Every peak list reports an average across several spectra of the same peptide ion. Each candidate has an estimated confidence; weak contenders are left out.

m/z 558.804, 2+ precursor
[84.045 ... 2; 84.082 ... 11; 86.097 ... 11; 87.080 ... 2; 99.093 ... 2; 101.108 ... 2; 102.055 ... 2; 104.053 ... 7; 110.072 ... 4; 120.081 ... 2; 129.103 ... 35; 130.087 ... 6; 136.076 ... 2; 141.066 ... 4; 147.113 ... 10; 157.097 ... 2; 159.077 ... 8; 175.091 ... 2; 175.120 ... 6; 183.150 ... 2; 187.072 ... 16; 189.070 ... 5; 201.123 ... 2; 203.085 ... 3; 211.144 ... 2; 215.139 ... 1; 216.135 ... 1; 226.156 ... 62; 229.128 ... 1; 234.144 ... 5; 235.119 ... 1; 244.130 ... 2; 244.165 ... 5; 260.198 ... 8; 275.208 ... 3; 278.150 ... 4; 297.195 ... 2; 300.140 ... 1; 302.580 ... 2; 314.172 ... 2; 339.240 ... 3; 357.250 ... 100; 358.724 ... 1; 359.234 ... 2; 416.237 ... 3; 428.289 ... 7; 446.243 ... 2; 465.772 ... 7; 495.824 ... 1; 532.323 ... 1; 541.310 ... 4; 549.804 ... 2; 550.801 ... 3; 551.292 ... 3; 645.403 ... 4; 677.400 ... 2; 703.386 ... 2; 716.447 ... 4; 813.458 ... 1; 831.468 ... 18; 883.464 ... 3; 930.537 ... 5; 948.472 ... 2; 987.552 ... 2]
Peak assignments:
84.045 → imm. E-H2O
84.082 → imm. K-NH3
86.097 → imm. L/I
101.108 → imm. K
102.055 → imm. E
129.103 → y_1-H2O
130.087 → y_1-NH3
147.113 → y_1
159.077 → a_2
187.072 → b_2
216.135 → y_2-H2O
234.144 → y_2
358.724 → y_7++
416.237 → y_8++
465.772 → y_9++
532.323 → y_5
549.804 → p-H2O++
645.403 → y_6
716.447 → y_7
813.458 → y_8-H2O
831.468 → y_8
883.464 → b_9
930.537 → y_9
Suggested sequence: GEVDALRAASK (0.99)
Mods: none | Calculated monoisotopic mass: 1115.5935 Da | Explained intensity: 37% | From protein: Dye-decolorizing peroxidase YfeX (yfeX, P76536) | Residues: 25-35 | Organism: Escherichia coli | Order not shown by the fragments: G1-E2, R7-A9

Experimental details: The sample was obtained from Escherichia coli. Which fragmentation method? HCD.